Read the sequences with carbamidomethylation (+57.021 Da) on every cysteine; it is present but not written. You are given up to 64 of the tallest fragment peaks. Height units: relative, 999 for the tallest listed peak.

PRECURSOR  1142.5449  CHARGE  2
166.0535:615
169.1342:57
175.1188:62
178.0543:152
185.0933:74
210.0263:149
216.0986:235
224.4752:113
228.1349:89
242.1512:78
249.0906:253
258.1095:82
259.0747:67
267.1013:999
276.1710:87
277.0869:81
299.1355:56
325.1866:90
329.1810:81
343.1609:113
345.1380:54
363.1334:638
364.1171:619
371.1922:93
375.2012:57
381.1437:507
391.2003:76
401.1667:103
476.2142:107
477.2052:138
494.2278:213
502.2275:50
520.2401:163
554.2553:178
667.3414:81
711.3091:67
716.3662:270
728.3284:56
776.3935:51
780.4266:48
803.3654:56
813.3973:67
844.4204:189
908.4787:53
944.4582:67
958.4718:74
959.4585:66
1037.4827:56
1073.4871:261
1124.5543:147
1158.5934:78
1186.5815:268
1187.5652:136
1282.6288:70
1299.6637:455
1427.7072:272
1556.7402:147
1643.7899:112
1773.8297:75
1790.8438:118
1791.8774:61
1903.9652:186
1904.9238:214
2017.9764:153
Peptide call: FKDEPVQNDILQESFINTM[+15.9949], very strong, 99%
Mods: oxidation on M19
Formula: C100H154N24O35S
Calculated mass: 2283.0729 Da
Mass error: +1.0 ppm
Source protein: Fatty acid synthase subunit alpha (FAS2, P19097)
Location: 1265-1283
Measured neutral mass: 2283.075 Da
Annotated peaks:
y2: 267.10
y3-H2O: 363.13
y3-NH3: 364.12
y1: 166.05
y3: 381.14
b11: 1299.66
b12: 1427.71
b6: 716.37
b10: 1186.58
b9: 1073.49
y2-H2O: 249.09
internal NT: 216.10
y4: 494.23
b7: 844.42
b16: 1903.97
internal PVQND: 554.26
b4: 520.24
b17: 2017.98
b13: 1556.74
y4-NH3: 477.21
b15: 1790.84
internal NDI: 343.16
b14: 1643.79
y4-H2O: 476.21
internal LQE: 371.19
internal PVQ: 325.19
internal VQ: 228.13
b2: 276.17
internal QE: 258.11
internal INT: 329.18
internal PVQNDI: 667.34
internal LQ: 242.15
b3: 391.20
b15-NH3: 1773.83
b8: 958.47
b11-NH3: 1282.63
b14-H2O++: 813.40
y6-NH3: 711.31
internal FIN: 375.20
y6: 728.33
internal QES: 345.14
b4-H2O: 502.23

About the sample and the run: The study's record names Chlamydomonas reinhardtii and Saccharomyces cerevisiae. Yeast grown in full glucose medium, glass-bead lysis, GFP-Trap pull-down, on-bead trypsin digest, C18 stage tips; 30 cm C18 column, 90 min gradient, Q Exactive HF, data-dependent top15 HCD. Experimental condition: material: cell lysate; medium: full medium with 2% glucose; extract: GFP-Trap co-immunoprecipitation, on-bead tryptic digest. Protein digestion was performed with trypsin. Instrument used: Q Exactive HF. Note that fragments of known charge are reported as if singly charged.